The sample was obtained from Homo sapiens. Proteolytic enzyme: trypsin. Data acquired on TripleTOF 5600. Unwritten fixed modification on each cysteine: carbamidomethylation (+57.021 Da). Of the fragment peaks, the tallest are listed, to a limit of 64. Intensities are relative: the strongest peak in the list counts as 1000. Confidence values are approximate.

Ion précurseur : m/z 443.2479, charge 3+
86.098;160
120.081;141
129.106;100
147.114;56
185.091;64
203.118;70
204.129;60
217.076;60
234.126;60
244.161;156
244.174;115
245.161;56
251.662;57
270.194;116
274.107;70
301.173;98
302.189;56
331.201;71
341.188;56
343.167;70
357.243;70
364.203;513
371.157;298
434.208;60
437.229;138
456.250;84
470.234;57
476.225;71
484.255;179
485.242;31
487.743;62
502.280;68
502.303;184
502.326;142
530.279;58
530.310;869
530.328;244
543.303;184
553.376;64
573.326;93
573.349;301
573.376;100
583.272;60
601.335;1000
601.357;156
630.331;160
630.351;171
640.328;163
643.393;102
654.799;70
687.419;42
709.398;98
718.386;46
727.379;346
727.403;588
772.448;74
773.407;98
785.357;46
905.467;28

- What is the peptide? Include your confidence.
  RIPYAPSGEIPK (confidence 0.99)

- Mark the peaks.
  86.098 [Imm-L/I] | 147.114 [y1] | 185.091 [int(PS)] | 270.194 [b2] | 301.173 [b5^2] | 341.188 [b6-NH3^2] | 357.243 [y3] | 364.203 [y7^2] | 371.157 [int(PSGE)] | 530.310 [b4] | 543.303 [y5] | 573.349 [a5] | 601.335 [b5] | 630.351 [y6] | 709.398 [y7-H2O] | 727.403 [y7]